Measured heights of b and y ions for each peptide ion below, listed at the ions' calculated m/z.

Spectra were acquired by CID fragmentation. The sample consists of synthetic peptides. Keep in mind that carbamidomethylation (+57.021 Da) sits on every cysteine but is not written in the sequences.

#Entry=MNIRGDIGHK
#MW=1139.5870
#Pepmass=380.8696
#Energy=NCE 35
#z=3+
mass/charge & RelativeIntensity & ion \\
142.589 & 1 & y(2)^2 \\
147.113 & 15 & y(1) \\
171.100 & 10 & y(3)^2 \\
227.642 & 68 & y(4)^2 \\
246.091 & 86 & b(2) \\
258.142 & 11 & b(4)^2 \\
284.172 & 3 & y(2) \\
285.156 & 2 & y(5)^2 \\
313.666 & 2 & y(6)^2 \\
341.193 & 43 & y(3) \\
344.166 & 64 & b(6)^2 \\
359.175 & 140 & b(3) \\
391.717 & 40 & y(7)^2 \\
400.708 & 4 & b(7)^2 \\
429.219 & 1 & b(8)^2 \\
448.259 & 394 & y(8)^2 \\
454.277 & 43 & y(4) \\
497.748 & 81 & b(9)^2 \\
505.281 & 999 & y(9)^2 \\
515.276 & 6 & b(4) \\
569.304 & 1 & y(5) \\
572.297 & 2 & b(5) \\
626.326 & 5 & y(6) \\
687.324 & 32 & b(6) \\
800.408 & 1 & b(7) \\
857.430 & 3 & b(8) \\
//

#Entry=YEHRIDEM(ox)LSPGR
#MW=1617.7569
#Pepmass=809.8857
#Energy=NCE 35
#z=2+
mass/charge & RelativeIntensity & ion \\
329.193 & 164 & y(3) \\
403.197 & 10 & y(7)^2 \\
416.225 & 127 & y(4) \\
430.172 & 63 & b(3) \\
472.217 & 28 & b(7)^2 \\
517.253 & 46 & y(9)^2 \\
529.309 & 89 & y(5) \\
586.273 & 163 & b(4) \\
595.303 & 55 & y(10)^2 \\
602.277 & 16 & b(9)^2 \\
645.793 & 179 & b(10)^2 \\
663.833 & 999 & y(11)^2 \\
676.345 & 195 & y(6) \\
694.319 & 72 & b(11)^2 \\
699.357 & 102 & b(5) \\
728.354 & 28 & y(12)^2 \\
805.387 & 6 & y(7) \\
814.384 & 237 & b(6) \\
920.414 & 59 & y(8) \\
943.427 & 259 & b(7) \\
1033.498 & 85 & y(9) \\
1203.546 & 30 & b(9) \\
1290.578 & 54 & b(10) \\
1326.658 & 6 & y(11) \\
1444.653 & 23 & b(12) \\
1455.701 & 6 & y(12) \\
//

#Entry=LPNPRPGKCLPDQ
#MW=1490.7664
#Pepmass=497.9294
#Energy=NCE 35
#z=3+
mass/charge & RelativeIntensity & ion \\
147.076 & 29 & y(1) \\
211.144 & 49 & b(2) \\
262.103 & 10 & y(2) \\
289.674 & 9 & b(5)^2 \\
325.187 & 13 & b(3) \\
338.200 & 5 & b(6)^2 \\
359.156 & 43 & y(3) \\
380.687 & 1 & y(6)^2 \\
409.197 & 11 & y(7)^2 \\
422.240 & 27 & b(4) \\
430.759 & 1 & b(8)^2 \\
457.724 & 18 & y(8)^2 \\
472.240 & 5 & y(4) \\
510.774 & 16 & b(9)^2 \\
535.774 & 9 & y(9)^2 \\
567.316 & 58 & b(10)^2 \\
578.341 & 14 & b(5) \\
584.301 & 271 & y(10)^2 \\
615.842 & 18 & b(11)^2 \\
641.322 & 808 & y(11)^2 \\
673.356 & 221 & b(12)^2 \\
675.394 & 9 & b(6) \\
689.848 & 999 & y(12)^2 \\
732.415 & 2 & b(7) \\
760.366 & 1 & y(6) \\
817.387 & 2 & y(7) \\
914.440 & 9 & y(8) \\
1020.541 & 4 & b(9) \\
1070.541 & 1 & y(9) \\
1133.625 & 1 & b(10) \\
1167.594 & 1 & y(10) \\
//

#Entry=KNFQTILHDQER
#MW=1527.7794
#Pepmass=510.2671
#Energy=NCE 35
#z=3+
mass/charge & RelativeIntensity & ion \\
152.584 & 1 & y(2)^2 \\
175.119 & 49 & y(1) \\
243.145 & 16 & b(2) \\
274.127 & 1 & y(4)^2 \\
304.162 & 20 & y(2) \\
310.164 & 11 & b(5)^2 \\
342.657 & 326 & y(5)^2 \\
366.706 & 20 & b(6)^2 \\
390.214 & 46 & b(3) \\
399.199 & 150 & y(6)^2 \\
423.248 & 11 & b(7)^2 \\
432.220 & 168 & y(3) \\
455.741 & 41 & y(7)^2 \\
491.777 & 150 & b(8)^2 \\
506.265 & 4 & y(8)^2 \\
518.272 & 15 & b(4) \\
547.247 & 297 & y(4) \\
549.291 & 133 & b(9)^2 \\
570.294 & 69 & y(9)^2 \\
613.320 & 22 & b(10)^2 \\
619.320 & 63 & b(5) \\
643.828 & 454 & y(10)^2 \\
677.841 & 59 & b(11)^2 \\
684.306 & 359 & y(5) \\
700.849 & 999 & y(11)^2 \\
732.404 & 155 & b(6) \\
797.390 & 195 & y(6) \\
845.488 & 109 & b(7) \\
910.474 & 33 & y(7) \\
982.547 & 4 & b(8) \\
1011.522 & 47 & y(8) \\
1097.574 & 1 & b(9) \\
1139.580 & 6 & y(9) \\
//